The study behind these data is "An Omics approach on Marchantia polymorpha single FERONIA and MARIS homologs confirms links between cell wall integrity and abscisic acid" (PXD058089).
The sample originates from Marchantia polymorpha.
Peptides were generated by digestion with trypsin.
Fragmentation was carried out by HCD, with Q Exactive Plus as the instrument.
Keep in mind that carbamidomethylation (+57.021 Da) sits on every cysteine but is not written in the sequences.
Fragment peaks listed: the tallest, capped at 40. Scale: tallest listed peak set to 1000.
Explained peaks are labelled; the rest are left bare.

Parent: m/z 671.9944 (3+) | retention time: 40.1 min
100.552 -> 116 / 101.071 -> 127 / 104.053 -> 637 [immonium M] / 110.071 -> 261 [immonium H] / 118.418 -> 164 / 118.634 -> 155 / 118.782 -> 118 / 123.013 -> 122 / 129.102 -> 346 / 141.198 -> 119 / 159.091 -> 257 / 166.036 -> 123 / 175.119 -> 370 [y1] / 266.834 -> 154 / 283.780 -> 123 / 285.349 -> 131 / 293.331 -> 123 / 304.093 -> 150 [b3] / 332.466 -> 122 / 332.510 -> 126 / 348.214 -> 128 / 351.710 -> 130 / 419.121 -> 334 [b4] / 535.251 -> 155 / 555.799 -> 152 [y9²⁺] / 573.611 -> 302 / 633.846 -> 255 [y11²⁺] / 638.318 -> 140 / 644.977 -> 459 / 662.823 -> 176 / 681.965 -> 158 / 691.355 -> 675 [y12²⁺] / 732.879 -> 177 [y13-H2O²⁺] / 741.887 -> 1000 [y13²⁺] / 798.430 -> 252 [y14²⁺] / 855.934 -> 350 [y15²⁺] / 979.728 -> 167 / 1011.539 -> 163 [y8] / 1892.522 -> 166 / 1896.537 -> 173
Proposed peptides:
  DGMDLTN(+0.98)GVVAEKENHKR: 90%
Molecular formula: C82H136N26O31S
Calculated mass: 2012.9586 Da
Backbone bonds with an ion: 8 of 17
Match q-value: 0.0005
Measured neutral mass: 2012.961 Da